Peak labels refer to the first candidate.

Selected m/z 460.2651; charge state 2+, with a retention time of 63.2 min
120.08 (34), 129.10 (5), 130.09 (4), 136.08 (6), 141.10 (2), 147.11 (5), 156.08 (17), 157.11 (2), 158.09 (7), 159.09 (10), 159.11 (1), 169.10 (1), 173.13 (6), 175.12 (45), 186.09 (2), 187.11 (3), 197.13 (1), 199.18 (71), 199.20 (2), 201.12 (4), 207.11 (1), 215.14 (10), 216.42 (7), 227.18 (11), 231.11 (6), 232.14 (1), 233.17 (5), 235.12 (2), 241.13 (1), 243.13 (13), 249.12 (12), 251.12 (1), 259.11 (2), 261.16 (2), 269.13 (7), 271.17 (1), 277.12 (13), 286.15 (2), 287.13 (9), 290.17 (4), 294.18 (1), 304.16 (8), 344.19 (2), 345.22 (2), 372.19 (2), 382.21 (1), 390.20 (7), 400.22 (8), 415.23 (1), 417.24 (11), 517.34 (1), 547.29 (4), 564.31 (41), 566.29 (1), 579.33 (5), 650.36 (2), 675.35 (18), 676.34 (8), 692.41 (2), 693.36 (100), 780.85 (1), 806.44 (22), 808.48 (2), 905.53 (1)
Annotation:
| m/z | ion |
|---|---|
| 175.12 | y1 |
| 304.16 | y2 |
| 417.24 | y3 |
| 564.31 | y4 |
| 693.36 | y5 |
| 806.44 | y6 |
| 227.18 | b2 |
| 157.11 | y1-H2O |
| 158.09 | y1-NH3 |
| 286.15 | y2-H2O |
| 287.13 | y2-NH3 |
| 400.22 | y3-NH3 |
| 547.29 | y4-NH3 |
| 675.35 | y5-H2O |
| 199.18 | a2 |
| 215.14 | int IE-CO |
| 233.17 | int FL-CO |
| 243.13 | int IE |
| 249.12 | int EF-CO |
| 259.11 | int EF-H2O |
| 261.16 | int FL |
| 277.12 | int EF |
| 372.19 | int IEF-H2O |
| 390.20 | int IEF |
| 120.08 | imm. F |
First choice: LIEFLER (0.99)
Intensity explained: 77%
Backbone bonds with an ion: 6 of 6
Organism: Mus musculus
Measured neutral mass: 918.516 Da
Order not fixed by the main ion series: none

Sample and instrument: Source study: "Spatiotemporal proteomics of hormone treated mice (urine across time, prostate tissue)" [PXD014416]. organism=Mus musculus. Recorded for this sample: material: prostate; treatment: untreated; time: 8 weeks. Peptides were generated by digestion with trypsin. Fragmentation: HCD; instrument: Q Exactive.